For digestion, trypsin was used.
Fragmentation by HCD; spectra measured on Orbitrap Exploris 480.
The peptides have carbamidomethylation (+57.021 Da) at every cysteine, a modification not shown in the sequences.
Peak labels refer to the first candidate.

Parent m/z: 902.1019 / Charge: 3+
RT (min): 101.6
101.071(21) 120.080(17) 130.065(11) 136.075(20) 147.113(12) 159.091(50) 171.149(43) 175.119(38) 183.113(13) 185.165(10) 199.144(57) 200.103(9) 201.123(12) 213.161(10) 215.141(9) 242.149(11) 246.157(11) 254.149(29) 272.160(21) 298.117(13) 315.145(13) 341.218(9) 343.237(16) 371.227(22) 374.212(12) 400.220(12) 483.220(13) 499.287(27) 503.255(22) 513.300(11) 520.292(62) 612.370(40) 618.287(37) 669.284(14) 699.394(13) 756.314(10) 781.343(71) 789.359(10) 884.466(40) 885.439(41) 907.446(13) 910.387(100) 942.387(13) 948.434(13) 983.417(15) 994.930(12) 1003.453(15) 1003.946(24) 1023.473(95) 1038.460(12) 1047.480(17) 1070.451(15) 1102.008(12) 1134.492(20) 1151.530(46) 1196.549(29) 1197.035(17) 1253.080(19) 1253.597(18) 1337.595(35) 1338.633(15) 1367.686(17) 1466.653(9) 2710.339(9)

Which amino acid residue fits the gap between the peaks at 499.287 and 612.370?
The observed gap, 113.083, agrees with the residue mass of leucine or isoleucine (L/I), 113.084.

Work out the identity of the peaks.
{"175.119": "y1", "246.157": "y2", "374.212": "y3", "503.255": "y4", "618.287": "y5", "781.343": "y6", "910.387": "y7", "1023.473": "y8", "1151.530": "y9", "1337.595": "y10", "1466.653": "y11", "1003.453": "y17++", "201.123": "b2", "272.160": "b3", "371.227": "b4", "499.287": "b5", "612.370": "b6", "699.394": "b7", "1367.686": "b14", "1134.492": "y9-NH3", "994.930": "y17-NH3++", "1038.460": "y18-NH3++", "183.113": "b2-H2O", "254.149": "b3-H2O", "200.103": "QA internal", "242.149": "QI internal", "315.145": "WQ internal", "341.218": "VQI internal", "400.220": "TAVQ internal", "101.071": "imm. Q", "136.075": "imm. Y", "159.091": "imm. W", "1003.946": "y17++ isotope"}

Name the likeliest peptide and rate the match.
VTAVQISPSNGPSEWQLEYDEQAR (0.99)

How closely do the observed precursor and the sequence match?
The theoretical value, m/z 902.0998, yields a relative error of +2.3 ppm.

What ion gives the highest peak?
Peak m/z 910.387 -> y7: the last 7 residues (EYDEQAR), charge 1+.

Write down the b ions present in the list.
b2, b3, b4, b5, b6, b7 and b14.

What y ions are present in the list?
y1, y2, y3, y4, y5, y6, y7, y8, y9, y10, y11 and y17.